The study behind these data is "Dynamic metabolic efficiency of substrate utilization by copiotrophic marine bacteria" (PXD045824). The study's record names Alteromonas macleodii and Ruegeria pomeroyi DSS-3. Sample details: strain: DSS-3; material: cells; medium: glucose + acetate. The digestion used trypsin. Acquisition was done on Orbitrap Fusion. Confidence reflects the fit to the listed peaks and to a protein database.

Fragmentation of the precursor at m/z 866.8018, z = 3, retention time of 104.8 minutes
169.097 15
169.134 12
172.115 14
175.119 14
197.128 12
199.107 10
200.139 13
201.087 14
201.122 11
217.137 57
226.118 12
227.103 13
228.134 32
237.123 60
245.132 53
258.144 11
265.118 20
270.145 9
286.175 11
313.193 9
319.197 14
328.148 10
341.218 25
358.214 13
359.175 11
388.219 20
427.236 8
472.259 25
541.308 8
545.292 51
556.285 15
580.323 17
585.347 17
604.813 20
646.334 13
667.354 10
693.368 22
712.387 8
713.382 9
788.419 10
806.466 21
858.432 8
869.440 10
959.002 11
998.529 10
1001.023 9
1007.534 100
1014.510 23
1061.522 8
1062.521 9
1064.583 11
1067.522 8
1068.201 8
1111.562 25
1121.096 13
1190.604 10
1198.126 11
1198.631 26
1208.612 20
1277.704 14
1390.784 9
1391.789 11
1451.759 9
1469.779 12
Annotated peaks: 319.197 (y(3) +TAK); 545.292 (y(5) +PE); 646.334 (y(6) +T); 788.419 (y(8) +AA); 1014.510 (y(10) +PE); 1111.562 (y(11) +P); 556.285 (y(11)++); 1208.612 (y(12) +P); 604.813 (y(12)++); 959.002 (y(19)++); 1007.534 (y(20)++ +P); 1121.096 (y(22)++ +NL); 245.132 (b(2) +ML); 358.214 (b(3) +L); 472.259 (b(4) +N); 585.347 (b(5) +L); 1277.704 (b(12)); 1390.784 (b(13) +L); 200.139 (y(2)-H2O); 201.122 (y(2)-NH3); 1190.604 (y(12)-H2O); 998.529 (y(20)-H2O++); 217.137 (a(2)); 169.097 (internal-PA); 199.107 (internal-TP); 201.087 (internal-EA); 227.103 (internal-PE); 228.134 (internal-LN); 270.145 (internal-ATP); 328.148 (internal-TPE); 341.218 (internal-LLN); 1391.789 (b(13) isotope)
Leading candidate: MLLNLPPAVRGDLPPPEAATPETAK [secure, 99%]
Modifications: none; Chemical formula: C116H192N30O35S; Calculated mass: 2597.3887 Da; Error: -2.0 ppm; Intensity explained: 61%; Cleavages seen: 13 of 24; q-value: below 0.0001; Precursor neutral mass: 2597.384 Da; Residues the ladder does not order: M1-L2, P7-D12, P16-E17, P21-E22, T23-K25